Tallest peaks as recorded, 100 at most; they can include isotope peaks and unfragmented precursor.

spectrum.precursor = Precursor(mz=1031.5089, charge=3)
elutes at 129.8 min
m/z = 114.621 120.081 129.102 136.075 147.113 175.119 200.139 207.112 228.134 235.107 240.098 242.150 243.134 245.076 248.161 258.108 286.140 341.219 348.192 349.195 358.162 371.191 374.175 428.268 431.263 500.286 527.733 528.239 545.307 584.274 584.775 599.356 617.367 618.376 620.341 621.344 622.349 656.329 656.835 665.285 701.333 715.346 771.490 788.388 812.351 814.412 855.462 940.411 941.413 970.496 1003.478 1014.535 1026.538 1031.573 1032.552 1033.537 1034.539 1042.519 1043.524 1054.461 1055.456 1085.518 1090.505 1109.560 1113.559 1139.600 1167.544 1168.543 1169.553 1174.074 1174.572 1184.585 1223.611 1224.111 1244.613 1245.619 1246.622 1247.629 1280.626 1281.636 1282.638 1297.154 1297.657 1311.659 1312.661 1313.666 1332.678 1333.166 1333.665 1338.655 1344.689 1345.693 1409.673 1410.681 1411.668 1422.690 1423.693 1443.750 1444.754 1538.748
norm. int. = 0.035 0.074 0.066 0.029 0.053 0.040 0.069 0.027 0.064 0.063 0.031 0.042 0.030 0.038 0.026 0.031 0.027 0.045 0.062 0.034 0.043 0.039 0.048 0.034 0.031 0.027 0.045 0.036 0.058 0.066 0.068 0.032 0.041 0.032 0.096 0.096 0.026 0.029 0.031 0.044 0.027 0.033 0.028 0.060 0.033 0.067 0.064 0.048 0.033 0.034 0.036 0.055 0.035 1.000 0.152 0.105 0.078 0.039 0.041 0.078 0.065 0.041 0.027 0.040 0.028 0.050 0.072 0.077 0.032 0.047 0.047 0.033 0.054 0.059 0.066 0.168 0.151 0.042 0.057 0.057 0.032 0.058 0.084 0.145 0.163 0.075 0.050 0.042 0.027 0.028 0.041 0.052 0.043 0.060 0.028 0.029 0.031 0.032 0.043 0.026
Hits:
1) EDLAAFVEELDKVEAQEREDILAGMSGK: good
PTMs: none; Theoretical neutral mass: 3091.5020 Da; Share of listed intensity explained: 12%; Bonds covered: 8 of 27; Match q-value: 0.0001; Protein match: DNA topoisomerase 2-beta (Top2b, Q64511); Protein positions: 1175-1202; Species: Mus musculus; Precursor neutral mass: 3091.505 Da
Fragment ions: y23^2 13C = 1297.657, imm F = 120.081, y1-18 = 129.102, y22^2 13C = 1224.111, y23^2 = 1297.154, y22^2 = 1223.611, y1 = 147.113, y24^2 = 1332.678, y21^2 = 1174.074, y21^2 13C = 1174.572, b3 = 358.162, y20^2 = 1109.560, b2 = 245.076, y10-17 = 1003.478
Looks chimeric with: SFLIGVVVPDPDSLPSFAAK [z=2] - b2 = 235.107, b3 = 348.192, b6 = 617.367, y6 = 620.341, y12 = 1244.613

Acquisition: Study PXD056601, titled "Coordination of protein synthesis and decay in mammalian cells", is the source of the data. The biological source of the sample is Mus musculus. Proteolysis was carried out with trypsin. The mass spectrometer used was Orbitrap Exploris 480, with HCD as the fragmentation method.